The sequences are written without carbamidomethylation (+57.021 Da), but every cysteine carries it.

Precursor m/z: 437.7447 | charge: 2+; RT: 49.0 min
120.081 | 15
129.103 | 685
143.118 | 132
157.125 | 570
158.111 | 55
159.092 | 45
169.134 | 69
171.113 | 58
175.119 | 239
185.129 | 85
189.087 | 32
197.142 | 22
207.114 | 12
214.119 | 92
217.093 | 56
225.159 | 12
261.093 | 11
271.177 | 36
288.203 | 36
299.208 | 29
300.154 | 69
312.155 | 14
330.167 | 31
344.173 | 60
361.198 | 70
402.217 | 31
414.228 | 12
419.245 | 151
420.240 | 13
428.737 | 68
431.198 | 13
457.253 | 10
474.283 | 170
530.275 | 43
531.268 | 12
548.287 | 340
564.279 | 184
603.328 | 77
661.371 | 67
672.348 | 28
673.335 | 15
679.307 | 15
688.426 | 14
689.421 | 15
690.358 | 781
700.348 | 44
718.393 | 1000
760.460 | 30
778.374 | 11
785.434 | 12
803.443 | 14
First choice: GVGLEMLR
Conf.: confident
Next best: n/a
PTMs: none | Formula: C37H67N11O11S | Calculated monoisotopic mass: 873.4742 Da | Precursor mass error: +0.7 ppm | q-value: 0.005 | Protein: UbiH, 2-octaprenyl-6-methoxyphenol hydroxylase (ubiH, Q577X2) | Species: Brucella abortus | Measured neutral mass: 873.475 Da
Ion assignments:
175.119,y1
288.203,y2
419.245,y3
548.287,y4
661.371,y5
718.393,y6
214.119,b3
271.177,y2-NH3
402.217,y3-NH3
530.275,y4-H2O
129.103,a2
428.737,precursor-H2O++
143.118,GL-CO internal
171.113,GL internal
261.093,EM internal
300.154,GLE internal
431.198,GLEM internal
Likely also present: ALSELWR, 2+, precursor 437.74. Ions: b2 185.129, y2 361.198, y3 474.283, y4 603.328, y5 690.358, y6 803.443

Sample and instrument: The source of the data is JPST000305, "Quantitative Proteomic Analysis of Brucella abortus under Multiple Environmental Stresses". The material is from Brucella abortus. Brucella abortus was exposed for 3 h to seven single stresses (serum, nutrient starvation, acid/heat/salt/osmotic, peroxide/nitric oxide, oxygen deficiency, iron limitation, polymyxin B) and a combined multi-stress, then compared with a control grown in tryptic soy broth. Label-free proteomics quantified the proteome changes, with two biological and two technical replicates per condition. Sample conditions: strain: 104-M; material: cells. For digestion, trypsin was used. Instrument for these spectra: Q Exactive.